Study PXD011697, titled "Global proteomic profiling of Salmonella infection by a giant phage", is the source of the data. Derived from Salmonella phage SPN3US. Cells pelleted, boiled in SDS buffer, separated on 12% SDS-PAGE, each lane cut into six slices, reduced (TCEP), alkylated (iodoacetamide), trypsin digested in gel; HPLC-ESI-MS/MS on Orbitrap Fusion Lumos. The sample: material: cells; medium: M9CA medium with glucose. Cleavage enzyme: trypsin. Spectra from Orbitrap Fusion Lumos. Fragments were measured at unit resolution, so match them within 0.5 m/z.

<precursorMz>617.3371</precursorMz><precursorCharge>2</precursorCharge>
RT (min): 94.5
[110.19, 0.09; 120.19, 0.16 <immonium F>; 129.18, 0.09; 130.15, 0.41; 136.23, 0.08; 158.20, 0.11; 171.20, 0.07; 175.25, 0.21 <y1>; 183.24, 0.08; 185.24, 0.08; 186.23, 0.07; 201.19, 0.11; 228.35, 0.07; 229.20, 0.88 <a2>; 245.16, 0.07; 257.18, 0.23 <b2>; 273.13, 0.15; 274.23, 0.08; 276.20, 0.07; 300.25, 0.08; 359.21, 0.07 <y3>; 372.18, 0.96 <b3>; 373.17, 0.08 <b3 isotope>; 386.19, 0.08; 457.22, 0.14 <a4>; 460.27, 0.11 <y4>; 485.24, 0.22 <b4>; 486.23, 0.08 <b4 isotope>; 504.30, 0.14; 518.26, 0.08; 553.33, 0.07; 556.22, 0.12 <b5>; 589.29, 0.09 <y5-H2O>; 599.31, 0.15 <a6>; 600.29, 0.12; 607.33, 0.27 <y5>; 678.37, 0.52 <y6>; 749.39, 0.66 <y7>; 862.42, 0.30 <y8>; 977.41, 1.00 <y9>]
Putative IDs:
* (+26.02)-VMDLAAFTLAR (prob. 0.90)
Calculated mass: 1232.6587 Da | Error: +0.7 ppm | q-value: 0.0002 | Neutral mass: 1232.660 Da | Order not shown by the fragments: V1-M2, L9-A10